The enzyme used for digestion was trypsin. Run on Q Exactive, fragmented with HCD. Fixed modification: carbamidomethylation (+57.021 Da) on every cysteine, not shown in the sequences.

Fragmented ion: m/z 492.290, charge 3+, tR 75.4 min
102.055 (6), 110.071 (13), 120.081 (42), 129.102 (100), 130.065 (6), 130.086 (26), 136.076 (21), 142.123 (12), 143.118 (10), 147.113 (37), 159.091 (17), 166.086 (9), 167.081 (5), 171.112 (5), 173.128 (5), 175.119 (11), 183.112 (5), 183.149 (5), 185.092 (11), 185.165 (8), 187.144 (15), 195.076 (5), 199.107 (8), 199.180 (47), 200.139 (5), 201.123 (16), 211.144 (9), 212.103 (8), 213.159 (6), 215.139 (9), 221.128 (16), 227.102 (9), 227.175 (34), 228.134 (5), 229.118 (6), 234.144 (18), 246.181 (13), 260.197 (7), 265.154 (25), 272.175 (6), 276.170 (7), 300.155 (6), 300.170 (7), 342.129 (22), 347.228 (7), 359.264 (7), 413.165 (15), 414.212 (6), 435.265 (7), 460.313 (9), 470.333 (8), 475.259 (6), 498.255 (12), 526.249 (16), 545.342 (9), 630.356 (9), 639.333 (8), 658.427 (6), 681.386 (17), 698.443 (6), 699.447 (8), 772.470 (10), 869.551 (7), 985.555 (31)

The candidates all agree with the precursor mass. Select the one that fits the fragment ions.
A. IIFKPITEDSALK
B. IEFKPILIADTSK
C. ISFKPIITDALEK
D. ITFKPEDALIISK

Option D, ITFKPEDALIISK.

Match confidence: firm, 99%
Annotated peaks: [(102.055, "imm. E"), (120.081, "imm. F"), (129.102, "y1-H2O"), (130.086, "y1-NH3"), (147.113, "y1"), (187.144, "a2"), (215.139, "b2"), (234.144, "y2"), (300.155, "int DAL"), (342.129, "int PED"), (347.228, "y3"), (413.165, "int PEDA"), (460.313, "y4"), (526.249, "int PEDAL"), (639.333, "int PEDALI"), (681.386, "y12(2+)"), (985.555, "y9")]